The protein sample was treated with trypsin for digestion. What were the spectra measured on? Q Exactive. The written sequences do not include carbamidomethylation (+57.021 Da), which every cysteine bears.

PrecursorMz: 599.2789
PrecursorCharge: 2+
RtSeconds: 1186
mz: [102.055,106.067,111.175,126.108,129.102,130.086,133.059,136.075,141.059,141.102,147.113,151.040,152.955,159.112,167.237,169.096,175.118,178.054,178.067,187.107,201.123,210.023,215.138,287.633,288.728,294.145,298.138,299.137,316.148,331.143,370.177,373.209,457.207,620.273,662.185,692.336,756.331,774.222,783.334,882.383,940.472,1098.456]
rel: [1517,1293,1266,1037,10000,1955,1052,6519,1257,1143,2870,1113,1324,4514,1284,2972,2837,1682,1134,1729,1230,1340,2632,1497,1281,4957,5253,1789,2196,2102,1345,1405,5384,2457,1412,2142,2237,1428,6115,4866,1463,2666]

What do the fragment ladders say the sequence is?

At charge 2+, a precursor m/z of 599.2789 gives a neutral mass of 1196.543 Da.

y series, read from the C-terminus, starting from water plus a proton (19.018):
y1 147.113: +128.095 = K
y2 294.145: +147.032 = M(+15.99)
y3 457.207: +163.062 = Y
y4 620.273: +163.066 = Y
y5 783.334: +163.061 = Y
Between the last y ion and the whole peptide (MH+): 414.22 = residues left unassigned

With a proton (1.007) as the starting point, the b ladder from the N-terminus reads:
b2 187.107: +186.100 = tentatively S + V, order unknown
b3 316.148: +129.041 = E

Given the precursor mass, the b ion at 316.148 and the y ion at 783.334 break bonds that are 99.08 apart: V

Partial sequence: {186.100}EVYYYM[Oxidation]K.

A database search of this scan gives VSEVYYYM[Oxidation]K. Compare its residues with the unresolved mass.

- VS: calculated 186.100, observed 186.100
The peptide's calculated mass is 1196.542 Da.

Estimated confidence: 99%
Peak assignments: 147.113 -> y1 | 294.145 -> y2 | 457.207 -> y3 | 620.273 -> y4 | 783.334 -> y5 | 187.107 -> b2 | 316.148 -> b3 | 129.102 -> y1-H2O | 130.086 -> y1-NH3 | 169.096 -> b2-H2O | 298.138 -> b3-H2O | 159.112 -> a2 | 102.055 -> immonium E | 136.075 -> immonium Y